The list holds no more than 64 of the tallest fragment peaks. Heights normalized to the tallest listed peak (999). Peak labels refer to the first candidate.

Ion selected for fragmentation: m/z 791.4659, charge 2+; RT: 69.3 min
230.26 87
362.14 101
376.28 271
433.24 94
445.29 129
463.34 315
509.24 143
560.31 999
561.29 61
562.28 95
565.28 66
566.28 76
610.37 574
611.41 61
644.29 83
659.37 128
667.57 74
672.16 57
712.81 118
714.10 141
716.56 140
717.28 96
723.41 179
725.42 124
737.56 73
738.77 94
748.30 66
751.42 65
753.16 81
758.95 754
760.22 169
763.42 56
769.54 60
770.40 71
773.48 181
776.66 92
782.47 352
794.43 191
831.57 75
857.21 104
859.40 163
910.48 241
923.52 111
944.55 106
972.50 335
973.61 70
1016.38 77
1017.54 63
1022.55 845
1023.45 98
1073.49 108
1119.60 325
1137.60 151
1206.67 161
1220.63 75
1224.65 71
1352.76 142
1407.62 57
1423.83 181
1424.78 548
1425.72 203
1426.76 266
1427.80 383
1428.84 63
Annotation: 376.28 -> y1 +K[TMT6plex] | 463.34 -> y2 +S | 610.37 -> y3 +F | 723.41 -> y4 +I | 794.43 -> y5 +A | 923.52 -> y6 +E | 1022.55 -> y7 +V | 1137.60 -> y8 +D | 1224.65 -> y9 +S | 445.29 -> b2 +K[TMT6plex]S | 560.31 -> b3 +D | 659.37 -> b4 +V | 859.40 -> b6 +EA | 972.50 -> b7 +I | 1119.60 -> b8 +F | 1206.67 -> b9 +S | 770.40 -> b5-H2O | 831.57 -> a6 | 944.55 -> a7 | 782.47 -> precursor-H2O(2+) | 561.29 -> b3 isotope | 611.41 -> y3 isotope | 973.61 -> b7 isotope | 1023.45 -> y7 isotope
Suggested sequence: K[TMT6plex]SDVEAIFSK[TMT6plex] - 0.98
Calculated monoisotopic mass: 1580.9180 Da | Matched intensity: 51% | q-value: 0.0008 | Precursor neutral mass: 1580.917 Da

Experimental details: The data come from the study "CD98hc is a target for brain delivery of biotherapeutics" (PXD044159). The sample is from Homo sapiens. The digestion used trypsin. Spectra were recorded on Orbitrap Fusion using CID fragmentation. The fragment scans are low resolution (about ±0.5 m/z).